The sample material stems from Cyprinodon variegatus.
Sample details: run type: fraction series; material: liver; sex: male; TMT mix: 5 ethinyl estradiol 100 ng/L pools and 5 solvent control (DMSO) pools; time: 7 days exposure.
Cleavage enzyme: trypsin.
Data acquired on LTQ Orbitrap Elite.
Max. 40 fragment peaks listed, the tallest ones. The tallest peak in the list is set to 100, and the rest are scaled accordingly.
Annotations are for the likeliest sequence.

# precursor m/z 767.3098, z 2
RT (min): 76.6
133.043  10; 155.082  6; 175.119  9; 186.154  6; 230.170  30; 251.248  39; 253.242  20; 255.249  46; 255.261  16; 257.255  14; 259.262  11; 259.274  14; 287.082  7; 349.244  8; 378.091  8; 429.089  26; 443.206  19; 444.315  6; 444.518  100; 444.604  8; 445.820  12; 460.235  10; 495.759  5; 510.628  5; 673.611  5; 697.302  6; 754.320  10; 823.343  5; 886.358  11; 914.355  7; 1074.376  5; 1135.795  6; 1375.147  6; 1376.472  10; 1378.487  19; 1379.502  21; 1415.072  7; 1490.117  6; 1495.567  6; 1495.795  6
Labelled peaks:
- y1 +R, 175.12
- y4 +PGM, 460.24
- b3 +(tmt)-FC(cam)C(cam), 697.30
- b4 +G, 754.32
- b5 +C(cam), 914.36
- b6 +C(cam), 1074.38
- y4-17, 443.21
- a1, 349.24
- a5, 886.36
- C(cam) immonium, 133.04
- whole tag, 230.17
Proposed sequence: (tmt)-FC(cam)C(cam)GC(cam)C(cam)PGMR, 0.90
Monoisotopic mass: 1532.6018 Da
Cleavages seen: 5 of 9
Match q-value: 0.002
Protein: Hepcidin-like (A0A3Q2C927)
Neutral mass: 1532.605 Da
Order taken from the database: F1-C3, P7-M9